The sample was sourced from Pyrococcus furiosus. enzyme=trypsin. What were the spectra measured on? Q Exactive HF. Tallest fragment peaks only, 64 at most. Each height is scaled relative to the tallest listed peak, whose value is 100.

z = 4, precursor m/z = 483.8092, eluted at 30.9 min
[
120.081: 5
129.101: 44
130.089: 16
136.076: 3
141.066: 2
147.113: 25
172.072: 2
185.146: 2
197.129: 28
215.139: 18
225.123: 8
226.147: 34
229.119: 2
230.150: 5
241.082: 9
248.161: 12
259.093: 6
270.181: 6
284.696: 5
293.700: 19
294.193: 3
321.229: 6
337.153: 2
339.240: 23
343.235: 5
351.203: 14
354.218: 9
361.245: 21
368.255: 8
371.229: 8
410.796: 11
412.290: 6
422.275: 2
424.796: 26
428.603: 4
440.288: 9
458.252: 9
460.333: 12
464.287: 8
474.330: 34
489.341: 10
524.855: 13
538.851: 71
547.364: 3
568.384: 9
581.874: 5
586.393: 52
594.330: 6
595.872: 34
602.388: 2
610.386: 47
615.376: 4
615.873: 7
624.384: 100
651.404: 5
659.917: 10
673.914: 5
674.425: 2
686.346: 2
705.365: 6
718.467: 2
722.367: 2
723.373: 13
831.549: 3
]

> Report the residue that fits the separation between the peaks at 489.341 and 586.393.
The observed gap, 97.052, agrees with the residue mass of proline (P), 97.053.

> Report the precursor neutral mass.
Take the m/z, subtract 1.00728, multiply what remains by 4, and you get 1931.208 Da.

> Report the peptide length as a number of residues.
Its length is 17 residues.

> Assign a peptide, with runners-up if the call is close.
VRRPLIIVENGVPKLTK
Assignment confidence: 99%
Not ruled out: -

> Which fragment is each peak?
m/z 147.113: y1
m/z 248.161: y2
m/z 361.245: y3
m/z 489.341: y4
m/z 586.393: y5
m/z 293.700: y5^2
m/z 343.235: y6^2
m/z 368.255: b6^2
m/z 424.796: b7^2
m/z 474.330: b8^2
m/z 538.851: b9^2
m/z 595.872: b10^2
m/z 624.384: b11^2
m/z 673.914: b12^2
m/z 129.101: y1-H2O
m/z 230.150: y2-H2O
m/z 568.384: y5-H2O
m/z 284.696: y5-H2O^2
m/z 120.081: b2-NH3^2
m/z 718.467: b6-NH3
m/z 615.376: b11-H2O^2
m/z 615.873: b11-NH3^2
m/z 172.072: int(NG)
m/z 197.129: int(VP)
m/z 215.139: int(LT)
m/z 229.119: int(VE)
m/z 339.240: int(PKL)
m/z 440.288: int(PKLT)

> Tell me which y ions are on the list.
y1, y2, y3, y4, y5 and y6.

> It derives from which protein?
DNA-directed RNA polymerase subunit beta (PF1564, Q8U0M3), residues 572 to 588.

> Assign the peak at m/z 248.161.
Identity of m/z 248.161: y2 - the last 2 residues (TK), charge 1+.

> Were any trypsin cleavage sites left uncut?
The number of missed sites is 2: after R2 and K14.